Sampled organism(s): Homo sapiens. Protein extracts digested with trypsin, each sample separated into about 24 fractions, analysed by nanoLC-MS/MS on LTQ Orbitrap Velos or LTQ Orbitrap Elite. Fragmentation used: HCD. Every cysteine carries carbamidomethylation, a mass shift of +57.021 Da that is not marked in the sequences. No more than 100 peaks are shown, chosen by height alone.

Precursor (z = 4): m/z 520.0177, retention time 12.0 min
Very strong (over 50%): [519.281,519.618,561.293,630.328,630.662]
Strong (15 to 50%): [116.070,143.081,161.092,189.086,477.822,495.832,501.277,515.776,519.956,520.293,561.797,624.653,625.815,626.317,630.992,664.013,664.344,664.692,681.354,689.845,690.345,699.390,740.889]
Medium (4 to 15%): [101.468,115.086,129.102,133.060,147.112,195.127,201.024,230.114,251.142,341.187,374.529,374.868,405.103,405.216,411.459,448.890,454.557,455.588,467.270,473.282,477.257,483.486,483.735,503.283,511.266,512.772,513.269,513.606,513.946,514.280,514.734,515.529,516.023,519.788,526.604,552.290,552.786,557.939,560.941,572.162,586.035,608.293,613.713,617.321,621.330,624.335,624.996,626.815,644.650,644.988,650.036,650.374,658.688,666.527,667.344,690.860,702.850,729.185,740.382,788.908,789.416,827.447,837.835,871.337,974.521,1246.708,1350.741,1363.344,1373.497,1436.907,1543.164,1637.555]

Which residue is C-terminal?
Q, that is, glutamine.

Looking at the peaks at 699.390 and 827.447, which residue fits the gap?
The gap amounts to 128.057; the matching residue is glutamine (Q) at residue mass 128.059.

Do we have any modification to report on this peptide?
No.

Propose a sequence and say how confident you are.
STGRVPTQEPTHREPTRQ [0.99]

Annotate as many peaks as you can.
y5: 630.328
y8(2+) +THR: 512.772
y9(2+) +P: 561.293
y9(3+): 374.529
y10(2+) +E: 625.815
y11(2+) +Q: 689.845
y12(2+) +T: 740.382
y17(3+): 664.013
b2 +ST: 189.086
b5 +GRV: 501.277
b5(2+): 251.142
b7 +PT: 699.390
b8 +Q: 827.447
b14(2+): 788.908
y9-H2O(2+): 552.290
y9-NH3(2+): 552.786
b7-H2O(2+): 341.187
b8-H2O(2+): 405.216
a2: 161.092
a5: 473.282
TQ internal: 230.114
y8(2+)+i: 513.269
y9(2+)+i: 561.797
y10(2+)+i: 626.317
y10(2+)+2i: 626.815
y17(3+)+i: 664.344
y11(2+)+i: 690.345
y12(2+)+i: 740.889
b14(2+)+i: 789.416

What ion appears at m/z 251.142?
The signal at m/z 251.142 is annotated b5(2+): the first 5 residues (STGRV), charge 2+.

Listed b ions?
b2, b5, b7, b8 and b14.

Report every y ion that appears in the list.
y5, y8, y9, y10, y11, y12 and y17.